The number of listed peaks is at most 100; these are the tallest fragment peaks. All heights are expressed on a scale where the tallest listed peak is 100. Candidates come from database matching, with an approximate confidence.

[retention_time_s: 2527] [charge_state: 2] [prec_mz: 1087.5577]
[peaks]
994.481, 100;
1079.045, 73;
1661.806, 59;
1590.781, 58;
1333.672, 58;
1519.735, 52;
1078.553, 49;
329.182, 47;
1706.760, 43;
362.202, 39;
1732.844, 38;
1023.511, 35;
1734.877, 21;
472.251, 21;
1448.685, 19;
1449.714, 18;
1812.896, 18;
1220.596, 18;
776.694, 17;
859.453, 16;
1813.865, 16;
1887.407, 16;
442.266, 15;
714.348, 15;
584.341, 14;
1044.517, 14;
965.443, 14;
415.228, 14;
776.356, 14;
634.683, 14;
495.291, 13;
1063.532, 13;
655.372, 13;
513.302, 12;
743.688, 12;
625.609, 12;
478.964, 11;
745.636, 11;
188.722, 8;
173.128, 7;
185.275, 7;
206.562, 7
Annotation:
- 1079.045: prec-17^2+
- 1661.806: y16
- 1590.781: y15
- 1333.672: y12
- 1519.735: y14
- 1078.553: prec-18^2+
- 329.182: b3
- 362.202: y4
- 1732.844: y17
- 1448.685: y13
- 1812.896: b17
- 1220.596: y11
- 442.266: b4
- 584.341: b6
- 495.291: b5-18
- 655.372: b7
- 513.302: b5
- 173.128: a2
Ranking:
#1 SLQLAAAADLSENKREDGSAK 90%
Modifications: none
Mass error: +1.5 ppm
Share of listed intensity explained: 56%
Species: Homo sapiens
Order taken from the database: S1-Q3, S11-D17, G18-K21

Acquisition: The specimen is from Homo sapiens. Conditions of this sample: strain: U2OS; treatment: hydroxyurea; time: 24 h; extract: His10-SUMO-2 conjugate purification (denaturing). Protease used: trypsin. Acquired with HCD fragmentation.